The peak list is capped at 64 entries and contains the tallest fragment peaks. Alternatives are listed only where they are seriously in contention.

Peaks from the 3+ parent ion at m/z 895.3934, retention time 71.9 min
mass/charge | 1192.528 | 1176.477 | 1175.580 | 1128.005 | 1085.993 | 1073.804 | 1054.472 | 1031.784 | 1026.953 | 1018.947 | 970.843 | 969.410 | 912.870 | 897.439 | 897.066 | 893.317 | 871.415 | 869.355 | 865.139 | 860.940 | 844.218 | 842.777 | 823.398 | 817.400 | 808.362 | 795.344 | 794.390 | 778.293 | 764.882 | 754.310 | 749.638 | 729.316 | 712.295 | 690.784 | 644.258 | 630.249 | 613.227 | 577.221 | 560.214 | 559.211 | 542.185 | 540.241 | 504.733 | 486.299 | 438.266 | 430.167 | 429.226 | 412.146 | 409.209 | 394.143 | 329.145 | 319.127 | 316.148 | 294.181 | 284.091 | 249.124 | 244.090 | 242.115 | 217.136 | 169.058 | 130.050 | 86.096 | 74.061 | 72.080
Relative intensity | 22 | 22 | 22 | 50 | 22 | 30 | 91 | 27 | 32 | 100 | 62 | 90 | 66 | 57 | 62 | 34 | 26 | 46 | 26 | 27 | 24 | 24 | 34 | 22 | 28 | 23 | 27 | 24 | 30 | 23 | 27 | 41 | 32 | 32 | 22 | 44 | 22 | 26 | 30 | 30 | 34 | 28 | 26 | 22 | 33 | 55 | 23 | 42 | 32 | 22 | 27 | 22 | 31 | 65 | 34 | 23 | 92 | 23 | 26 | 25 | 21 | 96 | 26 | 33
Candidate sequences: {"EGDQFAVLSDIMGDEDHLGDMDFK": "strong, 90%"}
Share of listed intensity explained: 51%
Bonds covered: 12 of 23
Protein: Polyribonucleotide nucleotidyltransferase (pnp, G4T3D9)
Protein's organism: Methylotuvimicrobium alcaliphilum
Precursor neutral mass: 2683.158 Da
Assigned peaks:
y18^2 1018.95
imm(L/I) 86.10
internal DQ 244.09
y19^2 1054.47
y17^2 969.41
y16^2 912.87
y2 294.18
y20^2 1128.01
y15^2 869.36
b6-H2O 630.25
b4-H2O 412.15
b7-H2O 729.32
b3-H2O 284.09
imm(V) 72.08
y3 409.21
y6 712.30
internal LSD 316.15
b5-H2O 559.21
y4 540.24
y7-NH3 808.36
b5 577.22
y1^2 74.06
b2-H2O 169.06
b11 1175.58
internal MDF 394.14

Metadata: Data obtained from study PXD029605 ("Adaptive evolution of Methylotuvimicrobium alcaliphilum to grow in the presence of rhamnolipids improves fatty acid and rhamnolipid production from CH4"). Derived from Methylotuvimicrobium alcaliphilum 20Z. Proteins were cut into peptides with trypsin. For these measurements the instrument was 6550 iFunnel Q-TOF LC/MS.